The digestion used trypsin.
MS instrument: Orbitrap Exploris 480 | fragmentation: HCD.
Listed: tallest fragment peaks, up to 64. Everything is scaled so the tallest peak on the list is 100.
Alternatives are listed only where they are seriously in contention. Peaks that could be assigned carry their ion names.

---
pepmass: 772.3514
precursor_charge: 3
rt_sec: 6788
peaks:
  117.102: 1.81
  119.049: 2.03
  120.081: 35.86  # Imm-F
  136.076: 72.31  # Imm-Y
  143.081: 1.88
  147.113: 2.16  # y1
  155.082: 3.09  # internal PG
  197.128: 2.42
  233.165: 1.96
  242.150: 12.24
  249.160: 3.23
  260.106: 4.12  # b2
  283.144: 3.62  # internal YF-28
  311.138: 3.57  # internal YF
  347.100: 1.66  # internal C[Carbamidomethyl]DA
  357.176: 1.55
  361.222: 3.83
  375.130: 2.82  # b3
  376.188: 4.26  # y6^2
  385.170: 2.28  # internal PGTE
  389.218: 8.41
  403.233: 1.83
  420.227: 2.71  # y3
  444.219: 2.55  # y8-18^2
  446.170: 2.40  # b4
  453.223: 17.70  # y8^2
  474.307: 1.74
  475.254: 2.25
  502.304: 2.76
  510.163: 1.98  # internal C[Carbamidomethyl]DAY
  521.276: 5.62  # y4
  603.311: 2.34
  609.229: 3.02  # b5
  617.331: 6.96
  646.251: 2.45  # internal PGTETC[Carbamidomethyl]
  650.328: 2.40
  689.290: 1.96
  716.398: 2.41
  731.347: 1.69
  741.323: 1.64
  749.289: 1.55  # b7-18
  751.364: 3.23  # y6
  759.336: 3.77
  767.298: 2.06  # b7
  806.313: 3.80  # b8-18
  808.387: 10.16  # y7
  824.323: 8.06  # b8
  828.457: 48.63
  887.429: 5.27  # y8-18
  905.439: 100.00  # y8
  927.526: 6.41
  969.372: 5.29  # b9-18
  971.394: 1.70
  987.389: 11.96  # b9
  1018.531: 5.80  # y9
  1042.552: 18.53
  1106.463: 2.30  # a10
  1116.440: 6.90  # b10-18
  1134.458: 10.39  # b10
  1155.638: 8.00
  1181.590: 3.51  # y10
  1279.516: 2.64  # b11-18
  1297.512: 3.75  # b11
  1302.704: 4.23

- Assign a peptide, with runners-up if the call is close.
  VC[Carbamidomethyl]DAYGTGYFYIPGTETC[Carbamidomethyl]LK [0.99]
Probable second peptide in the scan: AAVFIDVPGLTTSPR [z=2] - b2 143.081, b3 242.150, b4 389.218, b5 502.304, b6 617.331, b7 716.398, y8 828.457, y9 927.526, y10 1042.552, y11 1155.638, y12 1302.704